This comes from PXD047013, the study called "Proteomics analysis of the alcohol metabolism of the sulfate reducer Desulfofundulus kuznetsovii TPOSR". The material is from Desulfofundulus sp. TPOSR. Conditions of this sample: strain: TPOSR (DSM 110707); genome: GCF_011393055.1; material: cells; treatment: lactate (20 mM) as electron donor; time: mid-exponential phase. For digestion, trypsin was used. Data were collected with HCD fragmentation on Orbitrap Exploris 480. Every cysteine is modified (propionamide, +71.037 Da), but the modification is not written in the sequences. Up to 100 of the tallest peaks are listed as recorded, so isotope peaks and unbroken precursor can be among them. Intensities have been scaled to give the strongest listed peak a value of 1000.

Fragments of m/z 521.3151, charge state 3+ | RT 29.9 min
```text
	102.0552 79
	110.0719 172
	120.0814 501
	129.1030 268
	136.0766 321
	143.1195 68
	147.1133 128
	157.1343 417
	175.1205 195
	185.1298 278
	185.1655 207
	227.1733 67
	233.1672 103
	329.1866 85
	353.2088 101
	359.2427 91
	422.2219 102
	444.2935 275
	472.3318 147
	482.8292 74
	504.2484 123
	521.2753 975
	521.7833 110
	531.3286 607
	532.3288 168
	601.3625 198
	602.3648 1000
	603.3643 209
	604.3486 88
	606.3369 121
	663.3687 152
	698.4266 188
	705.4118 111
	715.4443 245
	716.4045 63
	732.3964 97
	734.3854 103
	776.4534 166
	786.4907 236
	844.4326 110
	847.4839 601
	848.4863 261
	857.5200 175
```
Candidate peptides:
* IAAVHNVAAIASGIVR - confident
Modified residues: none | Theoretical neutral mass: 1560.9100 Da | Precursor mass error: +8.6 ppm | Explained intensity: 59% | Backbone bonds with an ion: 10 of 15 | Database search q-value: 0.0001
Peaks accounted for: y1 (175.1205); y4 (444.2935); y5 (531.3286); y6 (602.3648); y7 (715.4443); y8 (786.4907); y9 (857.5200); y12²⁺ (604.3486); b2 (185.1298); b6 (606.3369); b7 (705.4118); b7²⁺ (353.2088); b8 (776.4534); b9 (847.4839); y7-NH3 (698.4266); y15-NH3²⁺ (716.4045); a2 (157.1343); internal IASG (329.1866); H immonium (110.0719); y5 13C (532.3288); y6 13C (603.3643); b9 13C (848.4863)